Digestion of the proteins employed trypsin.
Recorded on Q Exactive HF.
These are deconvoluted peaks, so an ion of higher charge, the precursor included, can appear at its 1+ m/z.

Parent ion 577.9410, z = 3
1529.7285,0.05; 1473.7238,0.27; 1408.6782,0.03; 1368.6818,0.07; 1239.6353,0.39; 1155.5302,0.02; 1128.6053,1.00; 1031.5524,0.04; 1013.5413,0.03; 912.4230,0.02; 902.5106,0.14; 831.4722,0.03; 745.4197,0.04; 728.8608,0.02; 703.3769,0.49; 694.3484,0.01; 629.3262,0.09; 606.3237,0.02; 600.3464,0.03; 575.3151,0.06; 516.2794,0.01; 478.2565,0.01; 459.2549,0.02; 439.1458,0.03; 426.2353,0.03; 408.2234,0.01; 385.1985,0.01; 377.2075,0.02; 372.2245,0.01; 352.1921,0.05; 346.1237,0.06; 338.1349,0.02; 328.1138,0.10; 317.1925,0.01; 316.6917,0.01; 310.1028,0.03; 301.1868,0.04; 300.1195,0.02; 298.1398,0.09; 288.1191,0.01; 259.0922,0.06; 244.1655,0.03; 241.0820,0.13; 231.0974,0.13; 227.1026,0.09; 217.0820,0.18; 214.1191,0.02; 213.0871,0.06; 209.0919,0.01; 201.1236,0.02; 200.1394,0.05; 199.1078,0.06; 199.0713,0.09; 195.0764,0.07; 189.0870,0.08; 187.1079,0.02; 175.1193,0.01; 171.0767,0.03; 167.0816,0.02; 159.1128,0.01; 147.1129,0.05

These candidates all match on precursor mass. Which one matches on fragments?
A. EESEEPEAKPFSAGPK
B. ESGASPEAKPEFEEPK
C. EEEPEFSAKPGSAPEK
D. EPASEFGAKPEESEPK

A, that is, EESEEPEAKPFSAGPK. Matched b and y fragment ions: 17 for A, 5 for B, 4 for C and 5 for D.

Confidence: 0.99
Peak identities: 1128.6053 is y11; 703.3769 is y7; 1239.6353 is y12-H2O; 1473.7238 is y14; 217.0820 is ES internal; 902.5106 is y9; 241.0820 is b2-H2O; 231.0974 is a2; 328.1138 is b3-H2O; 199.0713 is ES-H2O internal; 298.1398 is PEA internal; 629.3262 is y12(2+); 227.1026 is EP internal; 189.0870 is ES-CO internal; 1368.6818 is y13-H2O; 199.1078 is EP-CO internal; 259.0922 is b2; 346.1237 is b3; 147.1129 is y1; 200.1394 is AK internal; 352.1921 is y7(2+); 1031.5524 is y10; 301.1868 is y3; 426.2353 is PEAK internal; 831.4722 is y8; 244.1655 is y2; 1013.5413 is y10-H2O; 459.2549 is y5; 606.3237 is y6; 372.2245 is y4; 516.2794 is y10(2+); 209.0919 is EP-H2O internal